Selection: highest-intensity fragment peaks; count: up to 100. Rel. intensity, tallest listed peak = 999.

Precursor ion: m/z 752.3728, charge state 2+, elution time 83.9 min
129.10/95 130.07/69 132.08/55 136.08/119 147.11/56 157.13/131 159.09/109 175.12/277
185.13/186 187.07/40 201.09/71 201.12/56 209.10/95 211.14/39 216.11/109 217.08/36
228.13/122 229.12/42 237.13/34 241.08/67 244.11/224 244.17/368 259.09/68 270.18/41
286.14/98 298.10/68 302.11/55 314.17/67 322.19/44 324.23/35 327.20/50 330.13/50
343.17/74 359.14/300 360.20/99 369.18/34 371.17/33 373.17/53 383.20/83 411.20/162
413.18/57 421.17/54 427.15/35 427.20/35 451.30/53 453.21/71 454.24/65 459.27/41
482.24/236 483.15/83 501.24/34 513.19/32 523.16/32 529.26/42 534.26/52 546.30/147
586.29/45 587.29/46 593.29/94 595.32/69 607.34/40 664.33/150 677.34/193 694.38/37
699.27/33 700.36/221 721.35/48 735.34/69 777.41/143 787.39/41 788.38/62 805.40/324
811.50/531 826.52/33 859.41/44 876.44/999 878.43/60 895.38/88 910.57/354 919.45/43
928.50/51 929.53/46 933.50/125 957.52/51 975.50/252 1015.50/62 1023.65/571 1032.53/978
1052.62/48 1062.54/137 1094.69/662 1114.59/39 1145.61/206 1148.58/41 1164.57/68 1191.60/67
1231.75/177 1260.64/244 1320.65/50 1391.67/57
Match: GWDLGVAQMSVGQR (99%)
PTMs: none
Formula: C64H102N20O20S
Bonds covered: 11 of 13
From protein: peptidylprolyl isomerase (g.10942, A0A1B6EXS1)
Measured neutral mass: 1502.731 Da
Order taken from the database: G1-W2, G12-Q13
Fragment ions:
y1: 175.12
y3: 360.20
y4: 459.27
y5: 546.30
y6: 677.34
y7: 805.40
y8: 876.44
y9: 975.50
y10: 1032.53
y11: 1145.61
y12: 1260.64
b2: 244.11
b3: 359.14
y3-NH3: 343.17
y7-H2O: 787.39
y7-NH3: 788.38
y8-NH3: 859.41
y10-NH3: 1015.50
a2: 216.11
int GVA: 228.13
int LGV: 270.18
int DLG: 286.14
imm W: 159.09
Further peaks fit a co-eluting peptide: SSVHAIVPLLLAER [z=2] - b4 411.20, b5 482.24, b6 595.32, b7 694.38, y7 811.50, y8 910.57, y9 1023.65, y10 1094.69, y11 1231.75

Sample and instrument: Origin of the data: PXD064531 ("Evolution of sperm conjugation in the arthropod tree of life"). For digestion, trypsin was used. The experiment used Orbitrap Fusion Lumos as its mass spectrometer.